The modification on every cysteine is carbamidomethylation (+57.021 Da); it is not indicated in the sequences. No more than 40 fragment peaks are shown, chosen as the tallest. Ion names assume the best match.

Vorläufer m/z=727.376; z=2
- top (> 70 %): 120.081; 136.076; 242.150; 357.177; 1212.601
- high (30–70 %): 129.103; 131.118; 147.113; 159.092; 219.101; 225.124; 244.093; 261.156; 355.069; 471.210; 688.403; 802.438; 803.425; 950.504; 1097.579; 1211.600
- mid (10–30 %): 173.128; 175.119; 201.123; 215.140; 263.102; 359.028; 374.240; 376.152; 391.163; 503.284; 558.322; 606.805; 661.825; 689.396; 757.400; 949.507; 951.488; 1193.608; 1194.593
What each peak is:
147.113	y1
261.156	y2
374.240	y3
503.284	y4
688.403	y6
803.425	y7
950.504	y8
1097.579	y9
1212.601	y10
606.805	y10^2+
242.150	b2
357.177	b3
1193.608	b10
129.103	y1-H2O
1194.593	y10-H2O
661.825	y11-H2O^2+
225.124	b2-NH3
244.093	QD internal
263.102	DF internal
391.163	QDF internal
120.081	Imm-F
Assignment: LQDFFN[+0.9840]GKELNK
ID confidence: probable
Other possibilities: none found
Modifications: deamidation on N6
Elemental formula: C66H100N16O21
Monoisotopic mass: 1452.7249 Da
Intensity explained: 59%
Order not fixed by the main ion series: L1-Q2, G7-K8

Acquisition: Sample organism: Homo sapiens. Fragmented using HCD.